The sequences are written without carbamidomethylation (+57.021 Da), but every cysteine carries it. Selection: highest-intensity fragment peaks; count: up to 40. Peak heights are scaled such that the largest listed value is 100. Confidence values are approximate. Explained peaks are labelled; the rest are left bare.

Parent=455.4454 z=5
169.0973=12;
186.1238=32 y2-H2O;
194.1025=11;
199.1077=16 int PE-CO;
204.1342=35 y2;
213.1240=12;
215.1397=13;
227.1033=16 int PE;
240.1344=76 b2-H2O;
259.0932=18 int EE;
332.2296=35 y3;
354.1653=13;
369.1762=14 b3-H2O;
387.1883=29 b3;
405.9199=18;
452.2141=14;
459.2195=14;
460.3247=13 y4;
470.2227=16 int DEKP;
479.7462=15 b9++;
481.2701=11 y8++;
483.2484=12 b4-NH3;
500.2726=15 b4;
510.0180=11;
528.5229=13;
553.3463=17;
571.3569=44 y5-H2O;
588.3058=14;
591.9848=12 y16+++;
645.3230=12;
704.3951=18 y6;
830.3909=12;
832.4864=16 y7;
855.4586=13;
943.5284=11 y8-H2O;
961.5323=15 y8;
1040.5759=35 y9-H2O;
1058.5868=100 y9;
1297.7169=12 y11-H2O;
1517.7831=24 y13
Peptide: KEEIAGKSDEKPEKDEKKGK (prob. 99%)
PTMs: none
Elemental formula: C96H165N27O36
Explained intensity: 76%
Bonds covered: 11 of 19
Source protein: RNA helicase (C24H12.4, O17157)
Location: 405-424
Protein's organism: Caenorhabditis elegans
Precursor neutral mass: 2272.191 Da
Cleavage: one end was not made by the enzyme
Residues the ladder does not order: K1-E3, A5-K7, S8-D9, E10-K11, D15-E16, G19-K20

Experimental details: The sample is from Caenorhabditis elegans. Sample details: strain: syp-4::ha(ie29); gfp::cosa-1(meIs8); genotype: HA-tagged SYP-4, GFP-tagged COSA-1; material: meiotic nuclei from germline; time: young adult (48 hours after L1); medium: peptone-enriched nematode growth medium with E. coli OP50; treatment: bait: anti-HA antibody (SYP-4::HA); extract: anti-HA immunoprecipitation, in-gel digestion. Digestion enzyme: chymotrypsin.